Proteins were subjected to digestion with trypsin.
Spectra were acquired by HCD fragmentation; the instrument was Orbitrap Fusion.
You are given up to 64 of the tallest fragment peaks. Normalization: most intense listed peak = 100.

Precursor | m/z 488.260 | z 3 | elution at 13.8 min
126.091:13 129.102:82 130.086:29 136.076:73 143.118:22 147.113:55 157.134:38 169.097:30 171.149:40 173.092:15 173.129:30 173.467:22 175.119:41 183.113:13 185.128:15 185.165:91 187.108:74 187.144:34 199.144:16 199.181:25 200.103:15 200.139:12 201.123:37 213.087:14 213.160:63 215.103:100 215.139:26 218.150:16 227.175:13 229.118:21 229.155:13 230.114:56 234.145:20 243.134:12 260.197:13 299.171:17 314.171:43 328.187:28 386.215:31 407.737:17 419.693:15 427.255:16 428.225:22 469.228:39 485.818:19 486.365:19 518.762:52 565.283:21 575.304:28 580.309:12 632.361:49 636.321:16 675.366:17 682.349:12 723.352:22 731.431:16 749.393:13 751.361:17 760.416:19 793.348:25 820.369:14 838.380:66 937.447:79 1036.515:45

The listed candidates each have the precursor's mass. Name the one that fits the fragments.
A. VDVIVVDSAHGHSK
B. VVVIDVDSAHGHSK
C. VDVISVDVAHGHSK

A fits best. Matched fragment ions of the b and y series: 17 for A, 12 for B and 12 for C.

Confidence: 99%
Identified fragments: 147.113 y1, 234.145 y2, 428.225 y4, 565.283 y5, 636.321 y6, 723.352 y7, 838.380 y8, 419.693 y8++, 937.447 y9, 469.228 y9++, 1036.515 y10, 518.762 y10++, 575.304 y11++, 682.349 y13++, 215.103 b2, 314.171 b3, 427.255 b4, 129.102 y1-H2O, 130.086 y1-NH3, 820.369 y8-H2O, 187.108 a2, 328.187 internal DVI